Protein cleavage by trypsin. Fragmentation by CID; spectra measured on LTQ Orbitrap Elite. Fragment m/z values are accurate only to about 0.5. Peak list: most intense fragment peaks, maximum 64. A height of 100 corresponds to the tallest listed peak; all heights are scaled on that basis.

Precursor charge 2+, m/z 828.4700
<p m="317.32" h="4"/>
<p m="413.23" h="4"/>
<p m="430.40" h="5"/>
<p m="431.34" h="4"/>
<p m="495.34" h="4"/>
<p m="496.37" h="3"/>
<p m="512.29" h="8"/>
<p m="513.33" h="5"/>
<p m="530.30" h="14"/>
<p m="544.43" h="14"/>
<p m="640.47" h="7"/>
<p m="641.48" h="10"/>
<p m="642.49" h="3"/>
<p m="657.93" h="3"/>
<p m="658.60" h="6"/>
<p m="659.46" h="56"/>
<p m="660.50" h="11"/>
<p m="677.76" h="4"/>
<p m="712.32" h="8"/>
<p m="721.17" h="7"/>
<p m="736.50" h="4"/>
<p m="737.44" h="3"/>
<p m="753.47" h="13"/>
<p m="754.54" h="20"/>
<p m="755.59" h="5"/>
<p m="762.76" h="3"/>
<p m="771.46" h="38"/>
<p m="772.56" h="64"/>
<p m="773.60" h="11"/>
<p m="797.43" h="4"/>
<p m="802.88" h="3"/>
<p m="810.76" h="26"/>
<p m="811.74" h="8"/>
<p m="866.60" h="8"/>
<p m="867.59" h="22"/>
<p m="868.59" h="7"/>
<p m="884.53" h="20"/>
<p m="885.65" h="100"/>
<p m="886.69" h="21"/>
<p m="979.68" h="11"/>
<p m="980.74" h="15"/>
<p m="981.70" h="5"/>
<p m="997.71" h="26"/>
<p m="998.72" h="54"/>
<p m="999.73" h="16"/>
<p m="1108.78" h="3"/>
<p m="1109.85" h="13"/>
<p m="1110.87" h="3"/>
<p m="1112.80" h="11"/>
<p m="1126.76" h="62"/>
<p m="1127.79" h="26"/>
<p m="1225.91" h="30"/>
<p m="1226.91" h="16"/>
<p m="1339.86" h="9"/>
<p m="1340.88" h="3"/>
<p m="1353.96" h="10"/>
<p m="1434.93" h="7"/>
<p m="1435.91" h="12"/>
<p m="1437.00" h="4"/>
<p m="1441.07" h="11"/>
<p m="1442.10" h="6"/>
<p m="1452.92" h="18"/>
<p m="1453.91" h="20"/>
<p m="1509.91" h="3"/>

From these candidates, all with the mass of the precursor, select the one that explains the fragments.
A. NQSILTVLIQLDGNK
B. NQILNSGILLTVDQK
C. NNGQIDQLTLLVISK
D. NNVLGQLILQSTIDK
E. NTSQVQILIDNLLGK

The answer is E, NTSQVQILIDNLLGK.

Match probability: 0.99
Peak identities: 317.32 -> y3, 430.40 -> y4, 544.43 -> y5, 659.46 -> y6, 772.56 -> y7, 885.65 -> y8, 998.72 -> y9, 1126.76 -> y10, 1225.91 -> y11, 1353.96 -> y12, 1441.07 -> y13, 721.17 -> y13++, 530.30 -> b5, 658.60 -> b6, 771.46 -> b7, 884.53 -> b8, 997.71 -> b9, 1112.80 -> b10, 1339.86 -> b12, 1452.92 -> b13, 1509.91 -> b14, 980.74 -> y9-H2O, 1108.78 -> y10-H2O, 1109.85 -> y10-NH3, 413.23 -> b4-H2O, 512.29 -> b5-H2O, 640.47 -> b6-H2O, 753.47 -> b7-H2O, 866.60 -> b8-H2O, 979.68 -> b9-H2O, 1434.93 -> b13-H2O, 1435.91 -> b13-NH3, 641.48 -> y6-H2O or b6-NH3, 754.54 -> y7-H2O or b7-NH3, 867.59 -> b8-NH3 or y8-H2O, 660.50 -> y6 isotope, 773.60 -> y7 isotope, 886.69 -> y8 isotope, 999.73 -> y9 isotope, 1110.87 -> y10-NH3 isotope, 1127.79 -> y10 isotope, 1226.91 -> y11 isotope, 1340.88 -> b12 isotope, 1437.00 -> b13-NH3 isotope, 1442.10 -> y13 isotope, 1453.91 -> b13 isotope